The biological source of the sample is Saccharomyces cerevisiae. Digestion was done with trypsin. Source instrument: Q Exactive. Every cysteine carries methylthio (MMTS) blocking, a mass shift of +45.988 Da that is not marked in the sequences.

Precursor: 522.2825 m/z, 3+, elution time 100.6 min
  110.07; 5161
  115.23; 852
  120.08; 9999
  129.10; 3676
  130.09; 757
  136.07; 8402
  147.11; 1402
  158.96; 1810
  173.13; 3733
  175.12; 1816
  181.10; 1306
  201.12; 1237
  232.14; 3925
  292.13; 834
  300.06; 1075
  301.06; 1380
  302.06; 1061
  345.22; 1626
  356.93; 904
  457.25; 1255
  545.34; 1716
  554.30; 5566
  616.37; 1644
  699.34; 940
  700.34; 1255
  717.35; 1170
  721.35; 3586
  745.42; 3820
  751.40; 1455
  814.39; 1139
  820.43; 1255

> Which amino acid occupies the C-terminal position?
Residue: arginine (R).

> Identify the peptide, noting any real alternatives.
KQTESFVEATVLGR
P(correct): 99%
Could also be: none found

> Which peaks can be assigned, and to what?
175.12  y1
232.14  y2
345.22  y3
545.34  y5
616.37  y6
745.42  y7
721.35  b6
120.08  b2-H2O++

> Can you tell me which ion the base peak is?
m/z 120.08 is labelled b2-H2O++, which refers to the first 2 residues (KQ), charge 2+ after loss of water.